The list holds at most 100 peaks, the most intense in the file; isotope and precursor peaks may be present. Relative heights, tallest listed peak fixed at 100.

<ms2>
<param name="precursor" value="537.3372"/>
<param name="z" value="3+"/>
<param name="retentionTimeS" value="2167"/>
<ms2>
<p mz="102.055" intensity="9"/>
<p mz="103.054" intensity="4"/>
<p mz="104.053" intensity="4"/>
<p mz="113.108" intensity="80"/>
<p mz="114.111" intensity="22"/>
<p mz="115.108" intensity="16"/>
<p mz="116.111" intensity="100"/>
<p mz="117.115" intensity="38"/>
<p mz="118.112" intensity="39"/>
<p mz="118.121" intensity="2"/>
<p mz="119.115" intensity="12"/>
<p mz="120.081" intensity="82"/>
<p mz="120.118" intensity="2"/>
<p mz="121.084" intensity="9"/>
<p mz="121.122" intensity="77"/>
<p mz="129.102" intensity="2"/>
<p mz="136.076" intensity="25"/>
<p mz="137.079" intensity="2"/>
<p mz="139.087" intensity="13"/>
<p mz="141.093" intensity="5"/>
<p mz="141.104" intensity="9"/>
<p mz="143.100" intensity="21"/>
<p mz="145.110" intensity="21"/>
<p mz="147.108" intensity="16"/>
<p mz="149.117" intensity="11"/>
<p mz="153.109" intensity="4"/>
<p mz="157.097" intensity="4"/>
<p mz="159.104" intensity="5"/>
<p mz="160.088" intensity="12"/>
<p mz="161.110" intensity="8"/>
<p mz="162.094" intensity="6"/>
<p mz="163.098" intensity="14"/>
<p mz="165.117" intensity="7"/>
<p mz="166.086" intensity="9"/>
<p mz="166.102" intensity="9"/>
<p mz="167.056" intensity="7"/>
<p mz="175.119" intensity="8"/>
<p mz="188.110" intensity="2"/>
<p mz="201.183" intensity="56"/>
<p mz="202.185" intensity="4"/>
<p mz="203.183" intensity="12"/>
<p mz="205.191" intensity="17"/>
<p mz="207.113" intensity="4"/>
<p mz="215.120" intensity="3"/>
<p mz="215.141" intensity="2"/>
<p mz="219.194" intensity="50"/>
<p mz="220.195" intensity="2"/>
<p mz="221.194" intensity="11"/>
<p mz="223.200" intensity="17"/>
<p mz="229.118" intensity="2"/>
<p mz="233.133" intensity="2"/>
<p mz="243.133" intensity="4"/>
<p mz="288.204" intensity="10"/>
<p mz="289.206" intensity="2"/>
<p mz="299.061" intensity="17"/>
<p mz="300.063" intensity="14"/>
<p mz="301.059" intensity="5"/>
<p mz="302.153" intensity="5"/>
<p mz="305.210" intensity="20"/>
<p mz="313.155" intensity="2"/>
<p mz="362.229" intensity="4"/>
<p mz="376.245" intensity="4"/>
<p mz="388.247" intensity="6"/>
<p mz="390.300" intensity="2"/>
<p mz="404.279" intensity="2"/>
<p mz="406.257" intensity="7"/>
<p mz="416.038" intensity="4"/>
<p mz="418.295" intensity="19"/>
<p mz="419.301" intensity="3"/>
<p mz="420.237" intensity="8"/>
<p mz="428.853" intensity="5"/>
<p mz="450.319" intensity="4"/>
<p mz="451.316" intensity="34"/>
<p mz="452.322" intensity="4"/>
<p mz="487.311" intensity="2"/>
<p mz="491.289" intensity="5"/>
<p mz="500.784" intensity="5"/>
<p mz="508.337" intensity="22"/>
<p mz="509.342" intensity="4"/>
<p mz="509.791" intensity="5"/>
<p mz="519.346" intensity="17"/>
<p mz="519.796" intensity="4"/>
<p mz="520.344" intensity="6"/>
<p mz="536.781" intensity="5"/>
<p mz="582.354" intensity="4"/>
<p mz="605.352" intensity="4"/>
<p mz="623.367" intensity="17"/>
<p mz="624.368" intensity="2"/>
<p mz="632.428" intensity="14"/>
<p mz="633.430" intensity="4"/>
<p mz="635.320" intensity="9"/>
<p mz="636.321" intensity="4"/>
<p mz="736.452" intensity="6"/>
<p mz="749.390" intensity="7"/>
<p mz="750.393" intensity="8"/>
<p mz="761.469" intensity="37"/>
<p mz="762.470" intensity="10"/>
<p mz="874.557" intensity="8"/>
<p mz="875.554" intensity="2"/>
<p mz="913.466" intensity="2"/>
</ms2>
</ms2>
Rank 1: [+304.2054]-TLLELLDGK[+304.2054]
Confidence in the match: 99%
PTMs: an iTRAQ 8-plex tag on the N-terminus and an iTRAQ 8-plex tag on K9
Elemental formula: C59[13C]14H128N16[15N]2O21
Mass error: -0.9 ppm
Intensity explained: 46%
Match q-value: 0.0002
Neutral mass: 1608.990 Da
Order not shown by the fragments: none
Fragment annotation: imm E (102.06), tag reporter (113.11), tag reporter (114.11), tag reporter (115.11), tag reporter (116.11), tag reporter (117.12), tag reporter (118.11), tag reporter (118.12), tag reporter (119.12), tag reporter (120.12), tag reporter (121.12), b1 (406.26), y1 (451.32), y1 isotope (452.32), y2 (508.34), y2 isotope (509.34), b2 (519.35), b2 isotope (520.34), y3-H2O (605.35), y3 (623.37), y3 isotope (624.37), b3 (632.43), b3 isotope (633.43), y4 (736.45), b4 (761.47), b4 isotope (762.47), b5 (874.56), b5 isotope (875.55)

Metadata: Sample organism: Acanthochromis polyacanthus. Sample conditions: material: whole brain; time: juvenile, 5 weeks old; extract: protein, tryptic peptides, SCX fractionated; mixed channels: control and elevated CO2 (short-term, long-term, inter-generational) for sensitive and tolerant parental phenotypes. The proteins underwent trypsin digestion. Data acquired on Q Exactive HF.